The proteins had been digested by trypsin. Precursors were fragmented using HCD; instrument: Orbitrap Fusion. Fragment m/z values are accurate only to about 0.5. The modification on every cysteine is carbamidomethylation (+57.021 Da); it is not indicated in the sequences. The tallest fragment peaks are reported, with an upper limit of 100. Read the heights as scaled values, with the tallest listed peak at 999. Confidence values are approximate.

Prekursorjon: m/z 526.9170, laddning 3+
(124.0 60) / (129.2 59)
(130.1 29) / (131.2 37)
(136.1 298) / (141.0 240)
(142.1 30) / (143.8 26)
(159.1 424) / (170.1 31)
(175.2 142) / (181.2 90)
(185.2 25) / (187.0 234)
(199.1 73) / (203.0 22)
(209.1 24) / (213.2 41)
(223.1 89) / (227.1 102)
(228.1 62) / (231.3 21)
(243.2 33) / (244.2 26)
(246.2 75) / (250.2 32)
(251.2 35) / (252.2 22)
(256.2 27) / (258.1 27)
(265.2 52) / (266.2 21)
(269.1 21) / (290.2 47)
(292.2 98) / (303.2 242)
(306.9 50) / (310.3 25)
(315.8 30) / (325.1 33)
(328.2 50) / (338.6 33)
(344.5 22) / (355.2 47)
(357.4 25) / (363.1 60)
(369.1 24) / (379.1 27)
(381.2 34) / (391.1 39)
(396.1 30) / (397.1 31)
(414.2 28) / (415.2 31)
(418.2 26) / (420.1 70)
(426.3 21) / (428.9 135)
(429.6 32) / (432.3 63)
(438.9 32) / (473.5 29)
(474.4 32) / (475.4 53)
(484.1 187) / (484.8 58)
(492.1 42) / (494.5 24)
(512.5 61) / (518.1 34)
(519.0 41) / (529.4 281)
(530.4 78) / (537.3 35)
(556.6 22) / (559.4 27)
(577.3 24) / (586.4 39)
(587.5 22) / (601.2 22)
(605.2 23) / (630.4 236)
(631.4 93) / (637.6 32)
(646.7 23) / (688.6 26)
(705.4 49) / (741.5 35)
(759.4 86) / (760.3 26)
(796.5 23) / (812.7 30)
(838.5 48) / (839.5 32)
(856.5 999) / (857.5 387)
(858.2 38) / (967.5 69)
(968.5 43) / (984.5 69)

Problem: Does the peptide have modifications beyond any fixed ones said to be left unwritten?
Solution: None.

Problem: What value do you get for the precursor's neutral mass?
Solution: Subtract 1.00728 from the m/z and multiply the result by 3: 1577.729 Da.

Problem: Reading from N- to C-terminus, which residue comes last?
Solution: R = arginine.

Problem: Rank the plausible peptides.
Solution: GETGSYQPETPEKR
Est. probability: 0.99

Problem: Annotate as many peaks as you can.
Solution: 856.5 y7, 159.1 a2, 857.5 y7 isotope, 136.1 immonium Y, 529.4 y4, 303.2 y2, 630.4 y5, 187.0 b2, 175.2 y1, 428.9 y7 2+, 631.4 y5 isotope, 759.4 y6, 530.4 y4 isotope, 984.5 y8, 741.5 y6-H2O, 760.3 y6 isotope, 577.3 b6-H2O